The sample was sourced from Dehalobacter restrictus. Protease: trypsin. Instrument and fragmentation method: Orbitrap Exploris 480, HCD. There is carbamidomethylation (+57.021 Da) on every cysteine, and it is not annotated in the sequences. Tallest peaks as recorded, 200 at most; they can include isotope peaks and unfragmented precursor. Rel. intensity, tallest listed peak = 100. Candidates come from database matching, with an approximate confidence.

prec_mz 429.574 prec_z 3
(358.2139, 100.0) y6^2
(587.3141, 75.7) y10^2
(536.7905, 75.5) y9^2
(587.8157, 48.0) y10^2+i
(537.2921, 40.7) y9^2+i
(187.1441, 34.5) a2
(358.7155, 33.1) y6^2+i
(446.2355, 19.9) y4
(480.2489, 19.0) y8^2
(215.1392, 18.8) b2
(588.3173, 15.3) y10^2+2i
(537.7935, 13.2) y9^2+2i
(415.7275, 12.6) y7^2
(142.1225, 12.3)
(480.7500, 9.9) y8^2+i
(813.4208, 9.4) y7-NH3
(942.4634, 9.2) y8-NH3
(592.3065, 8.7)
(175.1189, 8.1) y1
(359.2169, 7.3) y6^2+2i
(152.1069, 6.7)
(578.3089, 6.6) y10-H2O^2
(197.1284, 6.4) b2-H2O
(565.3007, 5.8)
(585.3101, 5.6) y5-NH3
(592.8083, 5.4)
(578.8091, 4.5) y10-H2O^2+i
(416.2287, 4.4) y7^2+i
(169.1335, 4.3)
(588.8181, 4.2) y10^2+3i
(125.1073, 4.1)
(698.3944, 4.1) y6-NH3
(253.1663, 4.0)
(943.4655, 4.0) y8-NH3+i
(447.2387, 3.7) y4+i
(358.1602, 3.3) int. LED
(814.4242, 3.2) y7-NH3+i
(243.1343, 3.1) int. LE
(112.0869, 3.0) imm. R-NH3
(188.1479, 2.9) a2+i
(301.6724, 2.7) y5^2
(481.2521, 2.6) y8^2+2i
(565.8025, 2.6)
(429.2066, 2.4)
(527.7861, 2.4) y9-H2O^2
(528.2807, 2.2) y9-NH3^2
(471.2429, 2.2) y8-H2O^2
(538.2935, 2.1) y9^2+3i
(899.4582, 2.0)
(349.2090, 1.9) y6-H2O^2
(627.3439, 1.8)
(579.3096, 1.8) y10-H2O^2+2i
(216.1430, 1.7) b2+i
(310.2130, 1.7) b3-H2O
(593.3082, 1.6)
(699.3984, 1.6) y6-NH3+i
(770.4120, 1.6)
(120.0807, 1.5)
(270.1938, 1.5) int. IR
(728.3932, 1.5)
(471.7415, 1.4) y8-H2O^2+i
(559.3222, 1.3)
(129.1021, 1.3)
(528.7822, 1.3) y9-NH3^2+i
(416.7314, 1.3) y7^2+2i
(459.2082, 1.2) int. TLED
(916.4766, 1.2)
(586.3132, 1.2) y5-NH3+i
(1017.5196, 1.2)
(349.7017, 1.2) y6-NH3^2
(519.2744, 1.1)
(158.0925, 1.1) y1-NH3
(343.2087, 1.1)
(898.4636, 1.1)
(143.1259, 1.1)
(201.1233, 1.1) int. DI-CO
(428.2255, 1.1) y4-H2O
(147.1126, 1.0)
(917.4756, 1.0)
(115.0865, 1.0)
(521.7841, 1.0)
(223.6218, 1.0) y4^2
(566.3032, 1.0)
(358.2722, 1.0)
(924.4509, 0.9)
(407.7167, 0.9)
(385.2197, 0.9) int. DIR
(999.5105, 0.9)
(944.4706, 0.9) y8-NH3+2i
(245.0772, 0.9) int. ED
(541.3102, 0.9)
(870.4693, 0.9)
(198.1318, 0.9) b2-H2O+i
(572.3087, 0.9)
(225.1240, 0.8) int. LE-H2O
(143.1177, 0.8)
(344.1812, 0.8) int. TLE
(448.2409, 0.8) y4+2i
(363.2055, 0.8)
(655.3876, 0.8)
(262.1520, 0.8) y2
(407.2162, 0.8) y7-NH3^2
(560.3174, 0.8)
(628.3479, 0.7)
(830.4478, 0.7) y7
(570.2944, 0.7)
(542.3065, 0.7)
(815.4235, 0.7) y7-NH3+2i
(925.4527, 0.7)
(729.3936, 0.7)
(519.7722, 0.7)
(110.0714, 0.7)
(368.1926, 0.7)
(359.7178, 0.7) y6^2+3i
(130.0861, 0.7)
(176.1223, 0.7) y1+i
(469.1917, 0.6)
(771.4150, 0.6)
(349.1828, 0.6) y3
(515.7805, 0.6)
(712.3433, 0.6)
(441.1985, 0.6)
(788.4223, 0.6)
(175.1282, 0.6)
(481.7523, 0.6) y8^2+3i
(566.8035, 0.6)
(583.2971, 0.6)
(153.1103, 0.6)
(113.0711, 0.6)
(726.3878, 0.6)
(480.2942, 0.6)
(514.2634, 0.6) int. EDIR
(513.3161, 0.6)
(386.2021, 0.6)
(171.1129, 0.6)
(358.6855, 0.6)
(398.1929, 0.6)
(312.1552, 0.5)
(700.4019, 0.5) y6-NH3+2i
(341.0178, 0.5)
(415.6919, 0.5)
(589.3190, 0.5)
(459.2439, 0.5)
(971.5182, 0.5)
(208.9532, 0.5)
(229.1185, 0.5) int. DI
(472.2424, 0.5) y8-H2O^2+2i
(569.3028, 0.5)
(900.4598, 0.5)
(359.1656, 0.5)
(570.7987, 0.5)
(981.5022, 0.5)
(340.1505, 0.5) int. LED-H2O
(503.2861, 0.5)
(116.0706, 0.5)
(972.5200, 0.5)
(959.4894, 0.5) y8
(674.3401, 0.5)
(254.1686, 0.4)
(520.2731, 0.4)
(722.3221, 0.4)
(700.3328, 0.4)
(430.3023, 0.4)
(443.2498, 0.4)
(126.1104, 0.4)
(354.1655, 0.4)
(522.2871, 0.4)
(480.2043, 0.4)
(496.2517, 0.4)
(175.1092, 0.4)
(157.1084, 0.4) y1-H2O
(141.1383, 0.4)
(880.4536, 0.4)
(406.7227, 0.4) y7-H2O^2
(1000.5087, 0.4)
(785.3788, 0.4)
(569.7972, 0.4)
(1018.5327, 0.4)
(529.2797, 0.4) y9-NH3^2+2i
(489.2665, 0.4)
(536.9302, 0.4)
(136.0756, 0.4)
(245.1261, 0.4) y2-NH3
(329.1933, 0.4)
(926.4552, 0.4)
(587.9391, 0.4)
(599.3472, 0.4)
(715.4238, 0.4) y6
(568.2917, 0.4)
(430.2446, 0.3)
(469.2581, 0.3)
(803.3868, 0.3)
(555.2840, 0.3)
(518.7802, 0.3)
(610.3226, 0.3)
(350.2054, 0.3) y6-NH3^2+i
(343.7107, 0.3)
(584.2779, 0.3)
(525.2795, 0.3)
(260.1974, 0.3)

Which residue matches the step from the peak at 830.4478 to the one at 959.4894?
The residue mass of glutamate (E) is 129.0426, which matches the gap of 129.0416.

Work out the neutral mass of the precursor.
In daltons, 1285.700, from (m/z − 1.00728) × 3.

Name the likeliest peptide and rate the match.
LTLEDIRPSSR
P(correct): 0.99

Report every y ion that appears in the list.
y1, y2, y3, y4, y5, y6, y7, y8, y9 and y10.

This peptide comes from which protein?
ATP-binding cassette domain-containing protein (GQ588_08185, A0A857DH07), residues 292 to 302.

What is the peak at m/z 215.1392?
That peak, m/z 215.1392, is b2: the first 2 residues (LT), charge 1+.